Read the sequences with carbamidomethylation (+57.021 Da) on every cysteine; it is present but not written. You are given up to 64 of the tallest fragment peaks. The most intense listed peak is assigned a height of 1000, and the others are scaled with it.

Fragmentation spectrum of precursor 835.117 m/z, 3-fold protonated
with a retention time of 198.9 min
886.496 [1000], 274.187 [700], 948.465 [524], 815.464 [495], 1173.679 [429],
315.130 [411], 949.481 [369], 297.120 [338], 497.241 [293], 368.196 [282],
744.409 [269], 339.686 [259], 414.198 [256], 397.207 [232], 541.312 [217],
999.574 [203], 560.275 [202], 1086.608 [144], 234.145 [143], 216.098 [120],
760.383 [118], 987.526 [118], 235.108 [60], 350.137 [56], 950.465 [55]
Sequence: [Gln->pyro-Glu]-QHKPVVMALNTQSSIAAELIDVR
Posterior probability: 90%
Next best: none found
Mods: cyclisation to pyroglutamate on the N-terminus
Calculated monoisotopic mass: 2502.3264 Da
Share of listed intensity explained: 40%
Cleavages seen: 7 of 22
Organism: Pseudomonas putida
Fragment annotation: 274.187: y2, 744.409: y6, 815.464: y7, 886.496: y8, 999.574: y9, 1086.608: y10, 987.526: b9

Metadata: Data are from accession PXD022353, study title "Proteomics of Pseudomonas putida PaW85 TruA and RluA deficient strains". The sample was taken from Pseudomonas putida KT2440. Sample conditions: strain: PaW85 (KT2440 isogenic); material: whole cells; genotype: truA deletion; medium: M9 glucose + casamino acids; time: mid-log phase. Digestion was done with trypsin. The instrument used was LTQ Orbitrap XL.